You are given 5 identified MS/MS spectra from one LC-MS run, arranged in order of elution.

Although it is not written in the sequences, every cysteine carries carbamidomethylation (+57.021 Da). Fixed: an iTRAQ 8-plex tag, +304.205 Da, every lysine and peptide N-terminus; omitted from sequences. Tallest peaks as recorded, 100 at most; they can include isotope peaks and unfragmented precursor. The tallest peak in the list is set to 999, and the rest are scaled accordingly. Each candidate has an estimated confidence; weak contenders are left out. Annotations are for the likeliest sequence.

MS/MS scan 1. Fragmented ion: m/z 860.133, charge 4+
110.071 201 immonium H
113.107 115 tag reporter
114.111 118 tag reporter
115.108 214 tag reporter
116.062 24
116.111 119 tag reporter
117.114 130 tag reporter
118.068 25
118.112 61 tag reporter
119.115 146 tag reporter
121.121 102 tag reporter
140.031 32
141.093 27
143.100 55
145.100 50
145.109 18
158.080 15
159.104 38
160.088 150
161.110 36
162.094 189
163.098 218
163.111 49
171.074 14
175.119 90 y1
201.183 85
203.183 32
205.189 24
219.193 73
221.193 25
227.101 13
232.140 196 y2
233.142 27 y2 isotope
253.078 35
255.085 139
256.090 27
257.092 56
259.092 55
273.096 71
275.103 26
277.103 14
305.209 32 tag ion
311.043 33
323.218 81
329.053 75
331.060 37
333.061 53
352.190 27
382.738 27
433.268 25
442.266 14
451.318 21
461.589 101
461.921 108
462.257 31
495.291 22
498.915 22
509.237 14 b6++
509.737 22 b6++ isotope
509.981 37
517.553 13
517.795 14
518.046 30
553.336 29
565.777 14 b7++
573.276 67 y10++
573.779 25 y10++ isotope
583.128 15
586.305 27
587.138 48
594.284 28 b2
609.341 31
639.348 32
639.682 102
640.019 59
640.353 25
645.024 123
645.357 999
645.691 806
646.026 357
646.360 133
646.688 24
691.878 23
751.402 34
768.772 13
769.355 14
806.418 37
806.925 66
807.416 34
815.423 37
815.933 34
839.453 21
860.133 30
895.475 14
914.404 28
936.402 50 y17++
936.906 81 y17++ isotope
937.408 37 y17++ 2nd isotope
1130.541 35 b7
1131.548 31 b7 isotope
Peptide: CEHSQALHCHPEACGPDATCVNRPDGR at M+2
Probability: 90%
Chemical formula: C130[13C]7H215N48[15N]O47S4 | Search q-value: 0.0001 | Protein's organism: Homo sapiens

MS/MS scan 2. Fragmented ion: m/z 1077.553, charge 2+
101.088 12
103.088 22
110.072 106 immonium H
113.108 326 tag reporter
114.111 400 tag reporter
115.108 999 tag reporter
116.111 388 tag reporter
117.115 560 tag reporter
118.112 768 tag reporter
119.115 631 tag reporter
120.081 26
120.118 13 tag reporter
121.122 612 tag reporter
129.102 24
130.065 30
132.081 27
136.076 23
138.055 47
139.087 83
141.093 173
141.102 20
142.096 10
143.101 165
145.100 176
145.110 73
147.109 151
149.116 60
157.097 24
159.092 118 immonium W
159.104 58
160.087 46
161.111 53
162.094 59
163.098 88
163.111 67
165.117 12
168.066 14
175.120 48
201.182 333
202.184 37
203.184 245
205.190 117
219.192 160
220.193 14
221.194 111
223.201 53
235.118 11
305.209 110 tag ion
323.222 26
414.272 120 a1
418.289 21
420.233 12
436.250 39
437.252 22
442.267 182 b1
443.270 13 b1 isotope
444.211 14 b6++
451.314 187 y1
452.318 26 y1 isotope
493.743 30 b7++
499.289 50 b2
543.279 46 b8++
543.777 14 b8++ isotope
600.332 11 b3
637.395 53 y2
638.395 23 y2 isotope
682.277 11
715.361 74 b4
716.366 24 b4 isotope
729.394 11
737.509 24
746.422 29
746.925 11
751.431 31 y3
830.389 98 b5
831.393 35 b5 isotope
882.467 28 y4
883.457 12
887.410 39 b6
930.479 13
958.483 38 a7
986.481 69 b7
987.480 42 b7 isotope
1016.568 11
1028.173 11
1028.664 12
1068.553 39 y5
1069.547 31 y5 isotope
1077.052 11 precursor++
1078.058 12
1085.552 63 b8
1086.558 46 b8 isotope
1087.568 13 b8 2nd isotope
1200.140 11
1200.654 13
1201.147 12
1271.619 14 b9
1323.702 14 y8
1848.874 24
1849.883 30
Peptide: HGTDDGVVWMNWK at M+1
Probability: 99%
Chemical formula: C83[13C]14H145N25[15N]2O26S | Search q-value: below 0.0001 | Protein's organism: Homo sapiens

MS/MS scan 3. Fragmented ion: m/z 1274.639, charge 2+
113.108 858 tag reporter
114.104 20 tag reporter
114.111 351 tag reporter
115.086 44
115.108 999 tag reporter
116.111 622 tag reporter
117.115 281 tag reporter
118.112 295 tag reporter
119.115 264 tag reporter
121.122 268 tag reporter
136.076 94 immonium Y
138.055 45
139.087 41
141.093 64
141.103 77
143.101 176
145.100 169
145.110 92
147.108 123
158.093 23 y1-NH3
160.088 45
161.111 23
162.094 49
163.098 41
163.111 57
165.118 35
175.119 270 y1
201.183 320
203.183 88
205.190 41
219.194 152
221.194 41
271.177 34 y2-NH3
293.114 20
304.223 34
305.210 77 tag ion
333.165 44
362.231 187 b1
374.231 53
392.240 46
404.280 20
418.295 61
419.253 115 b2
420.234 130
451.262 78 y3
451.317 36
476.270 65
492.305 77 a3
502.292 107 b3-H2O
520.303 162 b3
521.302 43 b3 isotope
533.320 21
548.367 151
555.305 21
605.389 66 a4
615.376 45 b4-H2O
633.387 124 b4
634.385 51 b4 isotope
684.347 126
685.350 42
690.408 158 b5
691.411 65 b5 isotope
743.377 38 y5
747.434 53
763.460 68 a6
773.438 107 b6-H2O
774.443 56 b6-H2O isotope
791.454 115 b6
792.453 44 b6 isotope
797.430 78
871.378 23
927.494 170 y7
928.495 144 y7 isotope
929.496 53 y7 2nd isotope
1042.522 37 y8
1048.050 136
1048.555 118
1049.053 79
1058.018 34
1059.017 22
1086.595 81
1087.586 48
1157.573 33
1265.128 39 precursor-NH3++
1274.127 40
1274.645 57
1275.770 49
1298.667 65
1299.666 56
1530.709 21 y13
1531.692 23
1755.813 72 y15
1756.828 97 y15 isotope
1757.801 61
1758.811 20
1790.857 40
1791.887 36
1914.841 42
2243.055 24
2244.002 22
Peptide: GGTLGTPQTGSENDALYEYLR at M+2
Probability: 99%
Chemical formula: C103[13C]7H172N29[15N]O39 | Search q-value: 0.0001 | Protein's organism: Homo sapiens

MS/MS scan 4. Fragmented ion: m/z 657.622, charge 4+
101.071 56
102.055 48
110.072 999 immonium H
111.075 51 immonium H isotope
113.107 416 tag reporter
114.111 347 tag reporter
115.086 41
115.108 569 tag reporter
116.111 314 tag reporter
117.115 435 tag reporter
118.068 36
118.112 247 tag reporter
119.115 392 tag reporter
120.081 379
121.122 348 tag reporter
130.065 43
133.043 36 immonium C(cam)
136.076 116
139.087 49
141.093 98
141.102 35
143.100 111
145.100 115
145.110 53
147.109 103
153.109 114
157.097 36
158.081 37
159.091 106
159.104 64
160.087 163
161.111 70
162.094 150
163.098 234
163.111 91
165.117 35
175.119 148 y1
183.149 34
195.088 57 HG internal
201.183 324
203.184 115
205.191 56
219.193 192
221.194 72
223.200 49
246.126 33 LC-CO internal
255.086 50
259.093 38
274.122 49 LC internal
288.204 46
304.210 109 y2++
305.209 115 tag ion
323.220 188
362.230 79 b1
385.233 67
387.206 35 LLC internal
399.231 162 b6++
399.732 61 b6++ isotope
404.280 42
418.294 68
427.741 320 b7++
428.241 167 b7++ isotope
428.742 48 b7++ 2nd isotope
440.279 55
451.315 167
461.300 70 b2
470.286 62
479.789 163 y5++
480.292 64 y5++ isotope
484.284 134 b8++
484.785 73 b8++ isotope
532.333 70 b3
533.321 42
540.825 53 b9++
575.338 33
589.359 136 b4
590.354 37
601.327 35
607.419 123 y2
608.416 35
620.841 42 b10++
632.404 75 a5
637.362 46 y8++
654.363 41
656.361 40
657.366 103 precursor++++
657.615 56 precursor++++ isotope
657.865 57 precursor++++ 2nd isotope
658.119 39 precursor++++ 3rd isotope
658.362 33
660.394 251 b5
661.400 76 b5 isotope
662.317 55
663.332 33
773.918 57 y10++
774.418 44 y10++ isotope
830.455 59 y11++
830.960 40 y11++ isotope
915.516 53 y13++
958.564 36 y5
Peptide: GVAGAHGLLCLLSDHVDKR at M+1
Probability: 99%
Chemical formula: C100[13C]14H192N34[15N]2O32S | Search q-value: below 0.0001 | Protein's organism: Homo sapiens

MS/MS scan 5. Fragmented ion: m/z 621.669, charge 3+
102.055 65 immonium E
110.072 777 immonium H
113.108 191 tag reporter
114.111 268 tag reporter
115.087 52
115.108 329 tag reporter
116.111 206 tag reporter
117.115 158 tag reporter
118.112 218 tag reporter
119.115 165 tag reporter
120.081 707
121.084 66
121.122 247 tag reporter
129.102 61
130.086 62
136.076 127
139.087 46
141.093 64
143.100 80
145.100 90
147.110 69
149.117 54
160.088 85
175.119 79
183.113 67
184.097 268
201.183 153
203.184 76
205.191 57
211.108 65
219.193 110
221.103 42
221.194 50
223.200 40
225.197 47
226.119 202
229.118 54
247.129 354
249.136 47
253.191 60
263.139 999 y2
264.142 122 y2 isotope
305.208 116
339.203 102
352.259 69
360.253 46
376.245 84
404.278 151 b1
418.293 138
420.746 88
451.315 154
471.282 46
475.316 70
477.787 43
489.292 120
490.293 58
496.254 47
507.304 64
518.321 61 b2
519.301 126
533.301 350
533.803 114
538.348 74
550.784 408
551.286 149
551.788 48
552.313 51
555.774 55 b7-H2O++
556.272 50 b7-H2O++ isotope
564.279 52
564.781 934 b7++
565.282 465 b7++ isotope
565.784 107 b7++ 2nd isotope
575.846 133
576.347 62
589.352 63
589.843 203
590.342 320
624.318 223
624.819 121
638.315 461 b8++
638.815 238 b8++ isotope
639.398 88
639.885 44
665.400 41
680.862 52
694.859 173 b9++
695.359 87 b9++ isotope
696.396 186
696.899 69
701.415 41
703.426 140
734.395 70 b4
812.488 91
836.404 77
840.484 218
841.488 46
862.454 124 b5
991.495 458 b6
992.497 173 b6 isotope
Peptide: VNSEQEHFLIVPF
Probability: 99%
Chemical formula: C80[13C]7H131N20[15N]O24 | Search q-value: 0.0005 | Protein's organism: Homo sapiens

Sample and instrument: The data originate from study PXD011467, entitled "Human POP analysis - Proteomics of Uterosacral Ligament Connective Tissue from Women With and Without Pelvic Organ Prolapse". The specimen is from Homo sapiens. Recorded for this sample: material: uterosacral ligament connective tissue. The digest was prepared with trypsin. Acquisition instrument: Q Exactive.